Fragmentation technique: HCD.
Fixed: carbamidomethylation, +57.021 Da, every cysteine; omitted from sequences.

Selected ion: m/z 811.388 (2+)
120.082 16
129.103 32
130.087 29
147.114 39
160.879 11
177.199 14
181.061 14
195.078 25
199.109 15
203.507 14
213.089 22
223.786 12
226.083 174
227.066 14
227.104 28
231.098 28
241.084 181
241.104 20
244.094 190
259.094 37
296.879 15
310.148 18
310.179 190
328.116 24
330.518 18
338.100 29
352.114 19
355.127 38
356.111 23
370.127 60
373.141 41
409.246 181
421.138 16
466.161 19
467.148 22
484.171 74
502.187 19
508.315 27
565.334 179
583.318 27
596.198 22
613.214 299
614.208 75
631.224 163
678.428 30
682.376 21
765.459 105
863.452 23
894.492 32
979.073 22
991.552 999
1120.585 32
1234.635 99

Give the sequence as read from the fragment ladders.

Since the precursor at m/z 811.388 has charge 2+, its neutral mass is 1620.761 Da.

Beginning at water plus a proton (19.018), read the y ions from the C-terminus:
y1 147.114: +128.096 = K
y2 310.179: +163.065 = Y
y3 409.246: +99.067 = V
y4 508.315: +99.069 = V
y5 565.334: +57.019 = G
y6 678.428: +113.094 = L/I
y7 765.459: +87.031 = S
y8 894.492: +129.033 = E
y9 991.552: +97.060 = P
y10 1120.585: +129.033 = E
y11 1234.635: +114.050 = N
Subtracting the last y ion from MH+: 387.13 = residues not identified by this step

b series, N-terminal residue first, counted from a proton (1.007):
b2 259.094: +258.087 = possibly E + E
b4 502.187: +243.093 = tentatively D + Q, or E + N, or G + W, order unknown
b5 631.224: +129.037 = E

From b 259.094, y 1234.635 and the neutral mass: 129.05 = E

These singly charged ions give only part of the sequence: [258.087]ENEPESLGVVYK. Any L could be I.

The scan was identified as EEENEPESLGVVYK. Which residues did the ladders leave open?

258.087 Da is EE, whose residues add up to 258.085.
Calculated mass 1620.752 Da; observed 1620.761 Da.

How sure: 99%
Labelled peaks: 991.552 [y9], 613.214 [b5-H2O], 244.094 [int. EN], 310.179 [y2], 409.246 [y3], 241.084 [b2-H2O], 565.334 [y5], 226.083 [int. EN-H2O], 631.224 [b5], 765.459 [y7], 1234.635 [y11], 484.171 [b4-H2O], 370.127 [b3-H2O], 147.114 [y1], 259.094 [b2], 129.103 [y1-H2O], 1120.585 [y10], 894.492 [y8], 678.428 [y6], 130.087 [y1-NH3], 231.098 [a2], 227.104 [int. EP], 508.315 [y4], 502.187 [b4], 199.109 [int. EP-CO]